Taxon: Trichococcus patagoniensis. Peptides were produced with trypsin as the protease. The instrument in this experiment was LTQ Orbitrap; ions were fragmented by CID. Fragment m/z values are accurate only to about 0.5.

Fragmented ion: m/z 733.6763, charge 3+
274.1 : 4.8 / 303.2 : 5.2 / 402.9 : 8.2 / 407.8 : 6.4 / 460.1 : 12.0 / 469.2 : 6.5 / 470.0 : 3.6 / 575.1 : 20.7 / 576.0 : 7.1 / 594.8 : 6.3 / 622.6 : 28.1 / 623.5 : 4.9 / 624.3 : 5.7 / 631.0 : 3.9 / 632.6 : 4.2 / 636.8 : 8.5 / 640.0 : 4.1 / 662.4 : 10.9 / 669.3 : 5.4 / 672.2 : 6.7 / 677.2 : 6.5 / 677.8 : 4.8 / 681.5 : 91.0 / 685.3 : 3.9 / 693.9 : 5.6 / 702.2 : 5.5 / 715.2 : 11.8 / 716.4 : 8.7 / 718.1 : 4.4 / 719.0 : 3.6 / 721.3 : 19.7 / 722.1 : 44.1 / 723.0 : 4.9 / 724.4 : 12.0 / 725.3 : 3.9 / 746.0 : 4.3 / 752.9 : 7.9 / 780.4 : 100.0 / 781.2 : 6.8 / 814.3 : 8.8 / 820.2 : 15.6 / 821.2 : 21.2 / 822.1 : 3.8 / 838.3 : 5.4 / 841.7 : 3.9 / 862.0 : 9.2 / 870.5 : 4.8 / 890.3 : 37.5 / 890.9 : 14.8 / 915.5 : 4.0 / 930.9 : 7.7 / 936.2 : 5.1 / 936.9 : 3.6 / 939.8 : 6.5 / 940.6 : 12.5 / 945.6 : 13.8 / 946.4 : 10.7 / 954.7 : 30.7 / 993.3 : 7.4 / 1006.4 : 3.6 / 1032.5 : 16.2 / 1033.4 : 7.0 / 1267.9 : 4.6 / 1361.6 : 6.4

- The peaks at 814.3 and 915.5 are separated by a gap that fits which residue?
  With a residue mass of 101.0, threonine (T) matches the gap of 101.2.

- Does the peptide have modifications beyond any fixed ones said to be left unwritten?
  The answer is no.

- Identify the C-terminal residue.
  Arginine [R].

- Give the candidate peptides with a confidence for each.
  {"QYQGYVVPDSFTHGTSEQR": "99%"}

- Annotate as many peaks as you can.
  780.4 is y14++; 681.5 is y12++; 722.1 is y13-H2O++; 890.3 is y16++; 954.7 is y17++; 575.1 is y15+++ or y10++; 721.3 is b6-H2O+; 1032.5 is b9-H2O+; 945.6 is y17-H2O++; 460.1 is b4-NH3+; 862.0 is y15++; 814.3 is y7+; 636.8 is y17+++; 1033.4 is b9-H2O+ 13C; 677.2 is y6+; 1361.6 is y12+; 407.8 is y7++; 838.3 is b7+; 303.2 is y2+; 274.1 is b2-H2O+; 915.5 is y8+

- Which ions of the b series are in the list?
  b7.

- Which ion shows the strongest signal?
  It is y14++ at m/z 780.4: the last 14 residues (VVPDSFTHGTSEQR), charge 2+.

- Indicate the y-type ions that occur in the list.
  y2, y6, y7, y8, y12, y14, y15, y16 and y17.